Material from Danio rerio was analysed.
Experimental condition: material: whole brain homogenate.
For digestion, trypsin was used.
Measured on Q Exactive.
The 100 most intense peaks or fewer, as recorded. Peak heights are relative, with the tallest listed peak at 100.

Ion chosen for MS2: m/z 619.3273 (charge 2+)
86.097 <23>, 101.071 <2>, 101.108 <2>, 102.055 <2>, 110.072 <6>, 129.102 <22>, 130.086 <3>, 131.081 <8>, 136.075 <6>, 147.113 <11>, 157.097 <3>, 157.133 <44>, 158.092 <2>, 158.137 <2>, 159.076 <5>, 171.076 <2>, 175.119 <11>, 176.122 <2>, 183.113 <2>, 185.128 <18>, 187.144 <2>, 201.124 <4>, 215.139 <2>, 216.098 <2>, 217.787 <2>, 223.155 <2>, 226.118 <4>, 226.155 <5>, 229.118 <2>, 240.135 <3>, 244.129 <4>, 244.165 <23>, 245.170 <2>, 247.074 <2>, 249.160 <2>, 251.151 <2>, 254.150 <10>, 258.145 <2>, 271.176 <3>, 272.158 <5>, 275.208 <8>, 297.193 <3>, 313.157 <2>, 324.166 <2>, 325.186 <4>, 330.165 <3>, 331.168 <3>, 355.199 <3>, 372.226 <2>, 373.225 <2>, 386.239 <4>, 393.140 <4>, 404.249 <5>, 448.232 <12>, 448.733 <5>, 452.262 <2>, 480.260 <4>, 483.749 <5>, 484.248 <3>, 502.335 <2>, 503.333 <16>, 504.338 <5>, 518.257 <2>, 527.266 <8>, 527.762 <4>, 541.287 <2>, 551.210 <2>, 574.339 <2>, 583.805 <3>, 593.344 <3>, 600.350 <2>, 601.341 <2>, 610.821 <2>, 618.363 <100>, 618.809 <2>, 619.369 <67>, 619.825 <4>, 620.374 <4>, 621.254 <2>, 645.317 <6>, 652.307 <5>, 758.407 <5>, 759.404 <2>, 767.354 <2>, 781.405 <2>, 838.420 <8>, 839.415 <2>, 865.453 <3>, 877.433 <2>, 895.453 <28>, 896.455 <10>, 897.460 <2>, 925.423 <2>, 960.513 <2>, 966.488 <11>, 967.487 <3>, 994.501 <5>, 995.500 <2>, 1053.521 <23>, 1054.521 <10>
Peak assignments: 147.113: y1 +K, 244.165: y2 +P, 645.317: y6, 758.407: y7 +I, 895.453: y8 +H, 448.232: y8 2+, 541.287: y10 2+ +SV, 157.097: b2 +GV, 244.129: b3 +S, 480.260: b5 +VH, 593.344: b6 +I, 865.453: b9 +SNA, 994.501: b10 +E, 130.086: y1-NH3, 226.155: y2-H2O, 355.199: y3-H2O, 226.118: b3-H2O, 325.186: b4-H2O, 129.102: a2, 452.262: a5, 610.821: prec-NH3 2+, 324.166: internal-SVH, 86.097: imm L/I, 101.108: imm K, 102.055: imm E, 110.072: imm H, 245.170: y2 isotope, 448.733: y8 2+ isotope, 759.404: y7 isotope, 896.455: y8 isotope, 897.460: y8 2nd isotope, 995.500: b10 isotope
ID: GVSVHISNAEPK
Assignment confidence: fairly high, 90%
Other possibilities: nothing close
Calculated monoisotopic mass: 1236.6463 Da | From protein: TAR DNA-binding protein 43 isoform X1 (tardbpb, A0AC58JQD8) | Protein positions: 258-269 | Taxon: Danio rerio | Observed mass: 1236.640 Da | Residues whose order the peaks leave open: G1-V2, S7-A9